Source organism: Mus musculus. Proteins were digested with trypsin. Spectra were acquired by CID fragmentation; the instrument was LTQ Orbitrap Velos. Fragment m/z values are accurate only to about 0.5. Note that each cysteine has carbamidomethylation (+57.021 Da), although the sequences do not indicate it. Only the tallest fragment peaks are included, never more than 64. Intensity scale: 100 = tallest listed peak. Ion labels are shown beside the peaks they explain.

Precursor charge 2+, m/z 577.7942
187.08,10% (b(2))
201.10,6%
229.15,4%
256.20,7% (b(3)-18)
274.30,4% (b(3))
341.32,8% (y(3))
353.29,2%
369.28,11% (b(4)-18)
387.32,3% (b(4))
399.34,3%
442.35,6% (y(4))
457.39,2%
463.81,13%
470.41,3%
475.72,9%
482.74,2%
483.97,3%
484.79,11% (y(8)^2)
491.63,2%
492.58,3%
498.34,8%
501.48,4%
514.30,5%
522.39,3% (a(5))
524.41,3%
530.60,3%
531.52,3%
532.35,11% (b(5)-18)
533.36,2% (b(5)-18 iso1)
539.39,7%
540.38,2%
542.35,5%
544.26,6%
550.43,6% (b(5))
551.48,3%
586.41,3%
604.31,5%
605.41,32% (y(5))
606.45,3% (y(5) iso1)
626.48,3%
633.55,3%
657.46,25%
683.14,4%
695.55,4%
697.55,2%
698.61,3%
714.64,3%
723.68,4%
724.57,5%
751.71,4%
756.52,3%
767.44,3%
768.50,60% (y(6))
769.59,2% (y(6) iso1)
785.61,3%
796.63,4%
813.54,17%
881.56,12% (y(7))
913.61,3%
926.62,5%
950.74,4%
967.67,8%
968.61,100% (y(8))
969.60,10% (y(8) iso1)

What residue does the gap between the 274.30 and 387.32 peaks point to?
Peak-to-peak difference 113.02; matches leucine or isoleucine (L/I), residue mass 113.08.

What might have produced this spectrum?
SVSLYYTGEK[Label:13C(6)15N(2)] (99%)

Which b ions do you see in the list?
b2, b3, b4 and b5.

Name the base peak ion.
m/z 968.61 is labelled y(8), which refers to the last 8 residues (SLYYTGEK), charge 1+.

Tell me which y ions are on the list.
y3, y4, y5, y6, y7 and y8.

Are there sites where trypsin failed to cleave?
Missed cleavages: none.